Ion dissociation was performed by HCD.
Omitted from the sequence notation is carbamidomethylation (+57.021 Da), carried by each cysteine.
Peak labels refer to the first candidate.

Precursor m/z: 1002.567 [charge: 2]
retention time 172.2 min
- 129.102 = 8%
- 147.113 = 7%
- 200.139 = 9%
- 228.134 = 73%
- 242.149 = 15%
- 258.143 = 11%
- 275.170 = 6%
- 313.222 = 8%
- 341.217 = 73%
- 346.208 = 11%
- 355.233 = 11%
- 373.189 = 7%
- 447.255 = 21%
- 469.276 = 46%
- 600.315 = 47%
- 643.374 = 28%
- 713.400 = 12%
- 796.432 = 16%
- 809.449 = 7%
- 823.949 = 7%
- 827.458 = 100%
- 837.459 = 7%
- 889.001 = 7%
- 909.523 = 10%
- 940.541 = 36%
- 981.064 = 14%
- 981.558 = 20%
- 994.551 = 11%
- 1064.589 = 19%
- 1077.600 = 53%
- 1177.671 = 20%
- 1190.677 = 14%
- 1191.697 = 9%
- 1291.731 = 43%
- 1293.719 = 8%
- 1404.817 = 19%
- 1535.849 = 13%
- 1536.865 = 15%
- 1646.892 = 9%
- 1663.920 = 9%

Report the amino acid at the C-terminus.
K = lysine.

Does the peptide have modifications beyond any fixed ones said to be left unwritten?
Yes. Mods: carbamylation on the N-terminus.

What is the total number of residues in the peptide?
Residue count: 18.

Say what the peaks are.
[(147.113, "y1"), (275.170, "y2"), (346.208, "y3"), (447.255, "y4"), (643.374, "y6"), (827.458, "y8"), (940.541, "y9"), (1077.600, "y10"), (1190.677, "y11"), (1291.731, "y12"), (1404.817, "y13"), (1535.849, "y14"), (1663.920, "y15"), (889.001, "y16 2+"), (228.134, "b2"), (341.217, "b3"), (469.276, "b4"), (600.315, "b5"), (713.400, "b6"), (1064.589, "b9"), (1177.671, "b10"), (129.102, "y1-H2O"), (258.143, "y2-NH3"), (809.449, "y8-H2O"), (1646.892, "y15-NH3"), (823.949, "y15-NH3 2+"), (796.432, "b7-H2O"), (909.523, "b8-H2O"), (200.139, "a2"), (313.222, "a3"), (242.149, "int(LQ)"), (355.233, "int(LLQ)"), (373.189, "int(LQM)"), (1536.865, "y14 isotope")]

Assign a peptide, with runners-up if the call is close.
(+43.01)-ALLQMITIHLPSPVTAQK 99%

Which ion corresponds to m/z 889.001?
m/z 889.001 = y16 2+; the last 16 residues (LQMITIHLPSPVTAQK), charge 2+.

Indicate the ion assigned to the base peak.
The annotation at m/z 827.458 is y8, which stands for the last 8 residues (PSPVTAQK), charge 1+.